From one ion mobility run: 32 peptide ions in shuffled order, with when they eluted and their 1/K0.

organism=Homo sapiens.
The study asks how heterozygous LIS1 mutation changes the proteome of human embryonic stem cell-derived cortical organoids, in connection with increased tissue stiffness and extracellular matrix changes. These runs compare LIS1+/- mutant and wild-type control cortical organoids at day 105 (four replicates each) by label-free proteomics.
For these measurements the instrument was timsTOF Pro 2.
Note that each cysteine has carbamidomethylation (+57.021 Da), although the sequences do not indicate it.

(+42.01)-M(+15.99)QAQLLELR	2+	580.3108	38.2	0.864
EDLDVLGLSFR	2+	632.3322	71.4	0.903
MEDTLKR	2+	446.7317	4.5	0.760
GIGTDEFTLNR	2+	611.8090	43.6	0.882
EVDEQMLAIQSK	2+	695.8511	40.2	0.939
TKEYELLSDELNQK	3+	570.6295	45.0	0.831
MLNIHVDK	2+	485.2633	23.1	0.808
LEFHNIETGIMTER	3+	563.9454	51.1	0.780
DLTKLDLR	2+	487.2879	18.3	0.809
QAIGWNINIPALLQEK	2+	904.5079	84.1	1.082
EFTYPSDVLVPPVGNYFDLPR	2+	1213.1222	91.8	1.239
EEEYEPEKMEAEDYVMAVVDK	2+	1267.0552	65.4	1.238
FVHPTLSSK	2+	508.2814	17.0	0.859
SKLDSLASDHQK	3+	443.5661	8.9	0.737
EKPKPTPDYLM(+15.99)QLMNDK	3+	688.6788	50.3	0.830
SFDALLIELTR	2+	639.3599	80.6	0.903
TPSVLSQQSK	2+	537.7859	23.1	0.841
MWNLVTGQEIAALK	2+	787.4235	68.5	1.048
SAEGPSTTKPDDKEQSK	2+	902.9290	3.9	1.047
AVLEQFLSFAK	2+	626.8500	71.8	0.914
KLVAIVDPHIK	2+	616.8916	33.5	0.914
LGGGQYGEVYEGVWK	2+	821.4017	53.0	1.023
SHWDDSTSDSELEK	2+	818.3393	21.5	0.989
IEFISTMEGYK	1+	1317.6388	54.3	1.536
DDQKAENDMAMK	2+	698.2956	9.9	0.923
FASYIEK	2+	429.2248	22.3	0.747
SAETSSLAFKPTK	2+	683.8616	20.7	0.976
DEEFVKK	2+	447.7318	7.5	0.742
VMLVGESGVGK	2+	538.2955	32.0	0.829
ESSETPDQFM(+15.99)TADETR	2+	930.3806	27.1	1.039
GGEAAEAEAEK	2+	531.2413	4.2	0.832
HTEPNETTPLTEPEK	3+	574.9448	19.4	0.854